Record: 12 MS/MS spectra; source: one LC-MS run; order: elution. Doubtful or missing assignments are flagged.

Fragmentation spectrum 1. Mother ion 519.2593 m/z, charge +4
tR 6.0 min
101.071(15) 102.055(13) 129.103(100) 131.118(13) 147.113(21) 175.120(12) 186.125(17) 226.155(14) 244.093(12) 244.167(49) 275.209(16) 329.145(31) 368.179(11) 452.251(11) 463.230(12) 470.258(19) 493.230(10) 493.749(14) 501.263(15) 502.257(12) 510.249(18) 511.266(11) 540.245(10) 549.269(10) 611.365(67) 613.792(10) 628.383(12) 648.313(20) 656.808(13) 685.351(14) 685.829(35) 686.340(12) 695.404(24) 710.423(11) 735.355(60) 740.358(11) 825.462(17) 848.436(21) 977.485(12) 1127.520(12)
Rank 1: LQERQEQGQEISEEDKK, probable
Modified residues: none
Molecular formula: C84H140N26O35
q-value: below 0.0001
Assigned peaks: imm. Q (101.071); imm. E (102.055); y1-H2O (129.103); y1 (147.113); y2 (275.209); y6++ (368.179); y4-H2O (501.263); y4-NH3 (502.257); b9++ (549.269); b10++ (613.792); y5 (648.313); y6 (735.355); y7 (848.436); y8 (977.485)

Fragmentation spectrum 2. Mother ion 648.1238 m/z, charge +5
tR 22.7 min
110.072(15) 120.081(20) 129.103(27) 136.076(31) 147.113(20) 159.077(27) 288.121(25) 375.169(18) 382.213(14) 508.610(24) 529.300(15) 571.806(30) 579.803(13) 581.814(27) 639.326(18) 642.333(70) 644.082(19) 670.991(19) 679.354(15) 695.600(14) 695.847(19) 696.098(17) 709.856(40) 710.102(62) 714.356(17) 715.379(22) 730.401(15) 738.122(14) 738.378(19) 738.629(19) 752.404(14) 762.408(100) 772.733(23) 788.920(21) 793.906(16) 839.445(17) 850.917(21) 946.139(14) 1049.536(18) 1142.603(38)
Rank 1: TGEIGPVMLGRDHHDVSGTDSPFRETANIK, possible
Assigned peaks: imm. H (110.072); imm. F (120.081); y1-H2O (129.103); y1 (147.113); b2 (159.077); b3 (288.121); y5-NH3 (529.300); y10++ (581.814); y11++ (639.326); y18+++ (670.991); y13-NH3++ (709.856); y26+++ (946.139)

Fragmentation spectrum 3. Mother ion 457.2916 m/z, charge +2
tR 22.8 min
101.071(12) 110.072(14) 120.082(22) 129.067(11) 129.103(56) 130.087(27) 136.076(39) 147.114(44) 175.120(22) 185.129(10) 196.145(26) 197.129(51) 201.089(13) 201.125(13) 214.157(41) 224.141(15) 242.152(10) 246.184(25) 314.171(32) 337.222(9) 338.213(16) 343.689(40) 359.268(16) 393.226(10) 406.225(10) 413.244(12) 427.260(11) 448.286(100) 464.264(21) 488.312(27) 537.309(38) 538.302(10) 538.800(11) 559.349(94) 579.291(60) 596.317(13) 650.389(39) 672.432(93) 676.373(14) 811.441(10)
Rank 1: QILAEIVK, confident
Modified residues: none
Molecular formula: C42H76N10O12
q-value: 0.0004
Assigned peaks: a1 (101.071); y1-H2O (129.103); y1-NH3 (130.087); y1 (147.114); int LA (185.129); int AE (201.089); a2 (214.157); b2-H2O (224.141); b2 (242.152); y2 (246.184); int LAE (314.171); b3-H2O (337.222); b3-NH3 (338.213); y3 (359.268); int AEIV (413.244); int ILAE (427.260); prec-H2O++ (448.286); y4 (488.312); b5-H2O (537.309); y5 (559.349); b6-H2O (650.389); y6 (672.432)

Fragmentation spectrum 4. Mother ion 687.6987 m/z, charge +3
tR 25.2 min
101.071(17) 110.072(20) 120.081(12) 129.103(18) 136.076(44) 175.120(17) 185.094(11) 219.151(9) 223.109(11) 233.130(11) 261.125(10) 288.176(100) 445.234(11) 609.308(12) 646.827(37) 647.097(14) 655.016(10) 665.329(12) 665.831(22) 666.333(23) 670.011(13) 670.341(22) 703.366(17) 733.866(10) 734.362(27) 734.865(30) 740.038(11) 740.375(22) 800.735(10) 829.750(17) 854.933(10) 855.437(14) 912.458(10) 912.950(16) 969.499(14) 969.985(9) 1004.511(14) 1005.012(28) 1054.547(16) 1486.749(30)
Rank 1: VFQAMGRPELIEDPRFR, possible
Assigned peaks: imm. Q (101.071); imm. F (120.081); y1 (175.120); a2 (219.151); y4++ (288.176); b13-H2O++ (734.865); b13 (1486.749)

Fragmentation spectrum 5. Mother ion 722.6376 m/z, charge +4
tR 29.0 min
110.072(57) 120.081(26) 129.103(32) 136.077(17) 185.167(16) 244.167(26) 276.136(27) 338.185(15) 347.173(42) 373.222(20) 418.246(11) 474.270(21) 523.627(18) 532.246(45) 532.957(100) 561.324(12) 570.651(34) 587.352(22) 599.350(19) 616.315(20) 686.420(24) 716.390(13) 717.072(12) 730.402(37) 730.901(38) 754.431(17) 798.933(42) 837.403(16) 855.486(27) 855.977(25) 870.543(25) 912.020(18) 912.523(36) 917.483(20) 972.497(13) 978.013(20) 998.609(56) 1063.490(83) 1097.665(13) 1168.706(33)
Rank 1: VIISAPAKEEDITIVMGVNEEKYNPK, possible
Assigned peaks: y1-H2O (129.103); imm. Y (136.077); a2 (185.167); y2 (244.167); b16++ (855.977)
Another precursor seems to contribute: FQAVQALVLTPTR, charge 2, m/z 722.42; its peaks: b2 (276.136); b3 (347.173); y3 (373.222); y4 (474.270); y5 (587.352); y6 (686.420); y8 (870.543); y10 (1097.665); y11 (1168.706)

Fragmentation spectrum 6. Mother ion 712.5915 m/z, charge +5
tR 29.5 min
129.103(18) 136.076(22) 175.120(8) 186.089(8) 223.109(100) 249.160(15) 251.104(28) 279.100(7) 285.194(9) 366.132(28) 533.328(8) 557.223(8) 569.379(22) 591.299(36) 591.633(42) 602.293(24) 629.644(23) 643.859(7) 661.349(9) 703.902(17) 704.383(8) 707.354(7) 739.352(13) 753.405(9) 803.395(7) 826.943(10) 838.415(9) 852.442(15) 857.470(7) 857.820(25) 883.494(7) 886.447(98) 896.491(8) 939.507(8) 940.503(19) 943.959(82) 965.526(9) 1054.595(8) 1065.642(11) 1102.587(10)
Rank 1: ANSQPEASVLQMDKKTYAIAPHIPAGVATPAILR, possible
Assigned peaks: imm. Y (136.076); y1 (175.120); b2 (186.089); y5++ (285.194); y11++ (533.328); y5 (569.379); y11 (1065.642)

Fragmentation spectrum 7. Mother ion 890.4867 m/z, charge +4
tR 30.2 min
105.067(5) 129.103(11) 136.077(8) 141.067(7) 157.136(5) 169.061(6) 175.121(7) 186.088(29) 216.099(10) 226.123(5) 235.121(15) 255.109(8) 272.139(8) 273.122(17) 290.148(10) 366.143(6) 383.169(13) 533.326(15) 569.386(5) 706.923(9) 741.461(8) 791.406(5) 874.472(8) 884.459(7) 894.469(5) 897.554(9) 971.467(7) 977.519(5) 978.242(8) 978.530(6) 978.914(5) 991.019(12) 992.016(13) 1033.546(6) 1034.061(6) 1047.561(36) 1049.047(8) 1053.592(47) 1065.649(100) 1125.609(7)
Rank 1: ANSQPEASVLQMDKKTYAIAPHIPAGVATPAILR, probable
Modified residues: none
Molecular formula: C158H260N44O47S
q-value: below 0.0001
Assigned peaks: imm. Y (136.077); b2-NH3 (169.061); y1 (175.121); b2 (186.088); int SQ (216.099); int PH (235.121); b3-H2O (255.109); b3 (273.122); b4-H2O (383.169); y11++ (533.326); y5 (569.386); y14++ (706.923); y7 (741.461); y9 (897.554); y28+++ (978.242); y30+++ (1053.592); y11 (1065.649)

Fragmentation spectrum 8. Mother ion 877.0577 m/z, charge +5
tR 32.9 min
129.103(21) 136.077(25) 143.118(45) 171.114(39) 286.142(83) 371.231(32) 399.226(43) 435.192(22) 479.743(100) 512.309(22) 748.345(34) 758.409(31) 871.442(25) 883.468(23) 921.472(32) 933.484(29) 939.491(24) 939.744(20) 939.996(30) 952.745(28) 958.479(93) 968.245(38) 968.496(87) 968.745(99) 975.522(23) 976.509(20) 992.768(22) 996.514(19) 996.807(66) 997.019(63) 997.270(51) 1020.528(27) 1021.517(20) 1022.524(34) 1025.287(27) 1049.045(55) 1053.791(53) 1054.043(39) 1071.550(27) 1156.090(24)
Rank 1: VADLIDANAEKLAM(ox)IETLDNGKPIRETTGIDVPLSSDHFR, possible
Assigned peaks: a2 (143.118); b2 (171.114); b3 (286.142); a4 (371.231); b4 (399.226); y8++ (479.743); b5 (512.309); y6 (748.345); b9 (883.468); y8 (958.479); y18++ (1020.528)

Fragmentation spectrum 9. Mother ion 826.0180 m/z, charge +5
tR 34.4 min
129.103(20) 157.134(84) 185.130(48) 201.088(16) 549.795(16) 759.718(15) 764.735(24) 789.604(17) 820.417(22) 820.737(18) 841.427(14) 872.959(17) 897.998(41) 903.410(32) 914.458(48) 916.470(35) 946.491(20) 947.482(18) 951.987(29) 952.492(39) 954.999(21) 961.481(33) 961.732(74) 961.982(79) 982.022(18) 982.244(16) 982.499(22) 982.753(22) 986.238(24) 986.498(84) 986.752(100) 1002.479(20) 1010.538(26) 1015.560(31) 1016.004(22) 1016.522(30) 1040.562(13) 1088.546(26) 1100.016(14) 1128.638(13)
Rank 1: AIVGTNMFAHESGIHADGALKNPLTYEVFKPEDVGLER, possible
Assigned peaks: a2 (157.134); b2 (185.130); y14++ (841.427); y8 (914.458); y16++ (946.491)

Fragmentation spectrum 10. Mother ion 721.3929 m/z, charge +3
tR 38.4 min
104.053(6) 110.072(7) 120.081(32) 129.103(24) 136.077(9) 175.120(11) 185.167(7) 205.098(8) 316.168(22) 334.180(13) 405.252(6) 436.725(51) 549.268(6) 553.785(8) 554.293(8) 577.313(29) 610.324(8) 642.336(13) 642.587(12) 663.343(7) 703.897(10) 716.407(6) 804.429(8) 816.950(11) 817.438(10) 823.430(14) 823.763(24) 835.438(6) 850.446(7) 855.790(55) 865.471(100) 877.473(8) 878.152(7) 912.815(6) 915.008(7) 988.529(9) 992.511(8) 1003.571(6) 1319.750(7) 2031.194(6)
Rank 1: VSFVPPEYRAEAIISGLASR, probable
Modified residues: none
Molecular formula: C98H156N26O29
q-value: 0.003
Assigned peaks: imm. F (120.081); imm. Y (136.077); y1 (175.120); b3-H2O (316.168); b3 (334.180); y13++ (703.897); y15++ (816.950); b16-NH3++ (850.446); y16++ (865.471); y17++ (915.008); y18++ (988.529)

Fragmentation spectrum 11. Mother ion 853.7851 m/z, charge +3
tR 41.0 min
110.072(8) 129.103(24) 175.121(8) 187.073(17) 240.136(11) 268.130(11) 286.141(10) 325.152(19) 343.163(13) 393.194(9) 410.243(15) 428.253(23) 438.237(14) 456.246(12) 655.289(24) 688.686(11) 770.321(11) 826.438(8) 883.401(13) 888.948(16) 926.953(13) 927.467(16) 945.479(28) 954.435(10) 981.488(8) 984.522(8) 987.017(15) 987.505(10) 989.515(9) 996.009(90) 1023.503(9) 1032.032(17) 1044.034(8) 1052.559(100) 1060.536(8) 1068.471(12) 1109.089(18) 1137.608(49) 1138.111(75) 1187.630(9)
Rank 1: EGVGIITLNRPEVLNALDFDMSR, confident
Modified residues: none
Molecular formula: C111H183N31O36S
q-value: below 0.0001
Assigned peaks: y1 (175.121); b2 (187.073); b3-H2O (268.130); b3 (286.141); b4-H2O (325.152); b4 (343.163); y3 (393.194); a5 (428.253); b5-H2O (438.237); b5 (456.246); y5 (655.289); y6 (770.321); y7 (883.401); y15++ (888.948); y16++ (945.479); y8 (954.435); y17-H2O++ (987.017); y17-NH3++ (987.505); y17++ (996.009); y18-NH3++ (1044.034); y18++ (1052.559); y9 (1068.471); y19++ (1109.089); y20++ (1137.608); y20++ isotope (1138.111)

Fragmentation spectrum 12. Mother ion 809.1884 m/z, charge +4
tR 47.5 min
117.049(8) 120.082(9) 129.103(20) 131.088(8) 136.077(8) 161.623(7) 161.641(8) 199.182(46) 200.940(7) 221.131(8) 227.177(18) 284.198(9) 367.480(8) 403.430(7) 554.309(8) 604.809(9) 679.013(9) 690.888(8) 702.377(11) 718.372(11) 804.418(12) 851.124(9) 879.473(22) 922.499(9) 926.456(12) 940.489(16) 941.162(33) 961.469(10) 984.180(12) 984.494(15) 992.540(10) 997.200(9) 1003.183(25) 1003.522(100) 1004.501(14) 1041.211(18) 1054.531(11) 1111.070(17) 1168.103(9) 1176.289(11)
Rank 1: ILGMGDVLTLIEKAQQAFDEKKAAEMQQK, possible
Assigned peaks: imm. F (120.082); y1-H2O (129.103); a2 (199.182); b2 (227.177); b3 (284.198); y25+++ (940.489); y26+++ (984.180); y27+++ (1003.183); y18++ (1054.531); y19++ (1111.070)

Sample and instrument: Species of origin: Acididesulfobacillus acetoxydans. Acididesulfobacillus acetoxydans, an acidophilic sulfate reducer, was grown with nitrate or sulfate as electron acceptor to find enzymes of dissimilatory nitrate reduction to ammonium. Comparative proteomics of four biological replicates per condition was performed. Cleavage enzyme: trypsin. Instrument and fragmentation method: Orbitrap Exploris 480, HCD.